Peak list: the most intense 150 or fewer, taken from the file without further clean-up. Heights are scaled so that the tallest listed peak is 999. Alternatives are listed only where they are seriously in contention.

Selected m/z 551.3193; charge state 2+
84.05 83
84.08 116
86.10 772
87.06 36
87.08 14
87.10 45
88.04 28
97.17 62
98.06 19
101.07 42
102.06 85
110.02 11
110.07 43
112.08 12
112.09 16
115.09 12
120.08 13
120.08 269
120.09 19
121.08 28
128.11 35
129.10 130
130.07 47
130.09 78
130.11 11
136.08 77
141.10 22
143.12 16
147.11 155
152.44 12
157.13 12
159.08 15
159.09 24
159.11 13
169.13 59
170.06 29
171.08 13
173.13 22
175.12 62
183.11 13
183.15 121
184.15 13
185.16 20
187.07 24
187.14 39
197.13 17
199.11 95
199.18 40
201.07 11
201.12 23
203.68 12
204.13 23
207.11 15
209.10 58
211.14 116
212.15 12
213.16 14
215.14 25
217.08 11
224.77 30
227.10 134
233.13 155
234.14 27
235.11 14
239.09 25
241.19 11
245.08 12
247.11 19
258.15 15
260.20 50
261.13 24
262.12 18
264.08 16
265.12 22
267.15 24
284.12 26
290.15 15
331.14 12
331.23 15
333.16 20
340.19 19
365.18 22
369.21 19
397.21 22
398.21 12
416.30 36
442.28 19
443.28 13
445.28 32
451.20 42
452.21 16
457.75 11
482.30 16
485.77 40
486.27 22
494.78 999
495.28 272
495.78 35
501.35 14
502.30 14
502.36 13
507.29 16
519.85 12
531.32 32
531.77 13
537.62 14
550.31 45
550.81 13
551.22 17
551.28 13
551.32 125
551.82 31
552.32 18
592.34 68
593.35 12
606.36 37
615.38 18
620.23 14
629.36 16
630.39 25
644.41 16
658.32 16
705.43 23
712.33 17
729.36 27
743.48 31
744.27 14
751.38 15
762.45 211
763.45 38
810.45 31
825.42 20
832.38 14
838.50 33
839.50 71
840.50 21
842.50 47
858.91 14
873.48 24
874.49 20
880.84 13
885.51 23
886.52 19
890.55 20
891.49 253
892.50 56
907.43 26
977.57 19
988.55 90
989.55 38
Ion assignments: 84.05 Imm-E-H2O; 84.08 Imm-K-NH3; 86.10 Imm-L/I; 87.06 Imm-N; 87.10 Imm-L/I isotope; 102.06 Imm-E; 120.08 Imm-F; 121.08 Imm-F isotope; 129.10 y(1)-H2O; 130.09 y(1)-NH3; 130.11 y(1)-H2O isotope; 147.11 y(1); 159.08 internal EG-CO; 183.15 a(2); 184.15 a(2) isotope; 187.07 internal EG; 199.11 internal PE-CO; 211.14 b(2); 212.15 b(2) isotope; 227.10 internal PE; 260.20 y(2); 262.12 internal FN; 284.12 internal PEG; 331.23 y(3); 333.16 internal FNA; 340.19 b(3); 369.21 a(4); 397.21 b(4); 398.21 b(4) isotope; 445.28 y(4); 485.77 y(9)-H2O^2+; 486.27 y(9)-H2O^2+ isotope; 494.78 y(9)^2+; 495.28 y(9)^2+ isotope; 495.78 y(9)^2+ 2nd isotope; 551.32 precursor^2+; 551.82 precursor^2+ isotope; 552.32 precursor^2+ 2nd isotope; 592.34 y(5); 593.35 y(5) isotope; 658.32 internal PEGLFN; 705.43 y(6); 762.45 y(7); 763.45 y(7) isotope; 825.42 b(8)-NH3; 873.48 y(8)-H2O; 874.49 y(8)-H2O isotope; 891.49 y(8); 892.50 y(8) isotope; 988.55 y(9); 989.55 y(9) isotope
Sequence: LPEGLFNAIK
Confidence in the match: firm
Alternative assignments: n/a
Mods: none
Molecular formula: C52H84N12O14
Calculated monoisotopic mass: 1100.6230 Da
Precursor mass error: +1.0 ppm
Share of listed intensity explained: 67%
Protein match: Neuropathy target esterase sws (sws, Q9U969)
Location: 699-708
Species: Drosophila melanogaster
Precursor neutral mass: 1100.624 Da
Order taken from the database: none

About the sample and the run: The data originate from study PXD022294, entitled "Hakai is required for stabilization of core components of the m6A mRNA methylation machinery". The analysed material came from Drosophila melanogaster. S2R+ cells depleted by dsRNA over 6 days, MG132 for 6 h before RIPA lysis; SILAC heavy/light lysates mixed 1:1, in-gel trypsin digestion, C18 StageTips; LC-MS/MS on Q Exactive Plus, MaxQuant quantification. Sample details: strain: S2R+; material: cells; genotype: control knockdown (lacZ dsRNA). Proteins were proteolysed with trypsin. Instrument used: Q Exactive Plus. Fragmentation used: HCD.